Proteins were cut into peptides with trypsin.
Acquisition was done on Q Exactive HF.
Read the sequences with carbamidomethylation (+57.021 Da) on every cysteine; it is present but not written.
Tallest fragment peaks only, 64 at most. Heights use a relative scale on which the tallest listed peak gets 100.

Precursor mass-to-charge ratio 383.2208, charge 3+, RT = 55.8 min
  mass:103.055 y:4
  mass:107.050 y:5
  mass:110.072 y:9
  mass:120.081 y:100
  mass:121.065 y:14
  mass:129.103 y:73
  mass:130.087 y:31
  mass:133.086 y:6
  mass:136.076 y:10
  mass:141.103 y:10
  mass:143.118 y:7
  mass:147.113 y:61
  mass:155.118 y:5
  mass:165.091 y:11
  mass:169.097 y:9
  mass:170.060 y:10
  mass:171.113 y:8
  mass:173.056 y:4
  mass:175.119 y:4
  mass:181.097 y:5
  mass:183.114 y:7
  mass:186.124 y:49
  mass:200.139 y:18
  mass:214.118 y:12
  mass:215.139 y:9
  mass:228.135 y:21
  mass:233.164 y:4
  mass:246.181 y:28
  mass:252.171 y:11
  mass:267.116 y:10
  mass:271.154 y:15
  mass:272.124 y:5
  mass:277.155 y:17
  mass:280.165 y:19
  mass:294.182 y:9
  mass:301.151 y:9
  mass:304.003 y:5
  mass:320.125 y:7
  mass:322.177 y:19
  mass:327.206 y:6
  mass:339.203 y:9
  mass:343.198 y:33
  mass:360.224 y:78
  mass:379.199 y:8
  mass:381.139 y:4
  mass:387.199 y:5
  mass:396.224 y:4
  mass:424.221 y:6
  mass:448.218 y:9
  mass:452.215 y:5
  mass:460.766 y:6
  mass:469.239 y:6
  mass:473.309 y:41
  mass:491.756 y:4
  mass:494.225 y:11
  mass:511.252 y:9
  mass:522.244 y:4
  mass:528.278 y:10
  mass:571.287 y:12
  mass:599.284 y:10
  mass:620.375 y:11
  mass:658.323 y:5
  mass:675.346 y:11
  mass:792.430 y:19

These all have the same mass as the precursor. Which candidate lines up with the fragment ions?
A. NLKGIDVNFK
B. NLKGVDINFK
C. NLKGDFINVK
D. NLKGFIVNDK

C, sequence NLKGDFINVK. How many b and y ions match? 5 for A, 5 for B, 10 for C and 4 for D.

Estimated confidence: 99%
Annotated peaks: 147.113: y1; 246.181: y2; 360.224: y3; 473.309: y4; 620.375: y5; 792.430: y7; 460.766: y8(2+); 228.135: b2; 528.278: b5; 675.346: b6; 129.103: y1-H2O; 130.087: y1-NH3; 343.198: y3-NH3; 339.203: b3-NH3; 396.224: b4-NH3; 511.252: b5-NH3; 658.323: b6-NH3; 200.139: a2; 173.056: int(GD); 186.124: int(KG); 214.118: int(NV); 301.151: int(KGD); 320.125: int(GDF); 327.206: int(INV); 448.218: int(KGDF); 120.081: F immonium